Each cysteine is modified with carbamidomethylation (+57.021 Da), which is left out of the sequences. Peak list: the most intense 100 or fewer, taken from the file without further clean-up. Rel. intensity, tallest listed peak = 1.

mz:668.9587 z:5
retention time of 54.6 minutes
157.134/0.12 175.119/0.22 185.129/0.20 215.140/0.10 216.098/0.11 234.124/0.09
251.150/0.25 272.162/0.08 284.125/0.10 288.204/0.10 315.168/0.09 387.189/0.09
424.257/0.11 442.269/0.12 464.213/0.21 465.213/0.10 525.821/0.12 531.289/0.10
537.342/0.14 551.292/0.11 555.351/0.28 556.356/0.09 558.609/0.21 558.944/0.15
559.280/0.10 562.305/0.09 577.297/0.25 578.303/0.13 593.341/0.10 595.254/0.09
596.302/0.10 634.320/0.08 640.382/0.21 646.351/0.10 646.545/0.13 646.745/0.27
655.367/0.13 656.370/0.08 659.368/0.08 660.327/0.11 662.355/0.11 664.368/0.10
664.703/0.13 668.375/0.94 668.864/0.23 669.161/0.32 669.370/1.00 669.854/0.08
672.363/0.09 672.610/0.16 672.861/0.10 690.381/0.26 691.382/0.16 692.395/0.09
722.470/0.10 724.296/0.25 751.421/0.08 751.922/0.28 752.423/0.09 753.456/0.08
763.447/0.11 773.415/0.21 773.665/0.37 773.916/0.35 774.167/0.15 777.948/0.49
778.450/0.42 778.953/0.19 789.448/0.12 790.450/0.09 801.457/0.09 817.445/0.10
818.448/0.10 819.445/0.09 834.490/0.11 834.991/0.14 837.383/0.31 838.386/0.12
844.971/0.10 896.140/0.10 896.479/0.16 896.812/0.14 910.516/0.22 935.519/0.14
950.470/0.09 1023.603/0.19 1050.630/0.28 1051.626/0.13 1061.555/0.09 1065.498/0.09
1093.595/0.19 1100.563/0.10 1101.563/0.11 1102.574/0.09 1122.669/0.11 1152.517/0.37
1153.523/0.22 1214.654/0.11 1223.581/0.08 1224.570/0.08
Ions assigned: 175.119 -> y1 +R, 288.204 -> y2 +L, 722.470 -> y6, 777.948 -> y13++, 834.490 -> y14++ +L, 664.368 -> y17+++ +GHE, 896.140 -> y24+++, 251.150 -> b2 +LH, 655.367 -> b6, 558.609 -> b16+++, 596.302 -> b17+++ +L, 558.944 -> b16+++ isotope, 559.280 -> b16+++ 2nd isotope, 656.370 -> b6 isotope, 664.703 -> y17+++ isotope, 778.450 -> y13++ isotope, 778.953 -> y13++ 2nd isotope, 834.991 -> y14++ isotope, 896.479 -> y24+++ isotope, 896.812 -> y24+++ 2nd isotope
Leading candidate: LHGPLHPEGLSPDGHELPFLFEQAHALLLR 0.90
Elemental formula: C155H234N42O41
Theoretical neutral mass: 3339.7517 Da
Mass error: +1.6 ppm
Matched intensity: 20%
Backbone bonds with an ion: 8 of 29
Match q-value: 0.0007
From protein: Pleckstrin homology domain-containing family H member 3 (PLEKHH3, Q7Z736)
Residues: 496-525
Neutral mass: 3339.757 Da
Residues the ladder does not order: L1-H2, G3-H6, P7-D13, G14-E16, P18-A24, H25-L28

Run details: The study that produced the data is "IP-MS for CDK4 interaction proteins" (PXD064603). Species sampled: Homo sapiens. Flag immunoprecipitation-mass spectrometry was used to find proteins that interact with CDK4, seeking deubiquitinases that control CDK4 stability. HEK-293T cells were transfected with Flag-tagged CDK4 or an empty Flag vector and the anti-Flag pull-downs were compared. The sample: strain: HEK-293T; material: cells; genotype: Flag-CDK4 overexpression; treatment: anti-Flag immunoprecipitation; time: 48 h after transfection; extract: Flag M2-agarose pull-down, SDS-PAGE. The protease used was trypsin. The peptide ions were fragmented by HCD; the mass spectrometer was Orbitrap Fusion Lumos.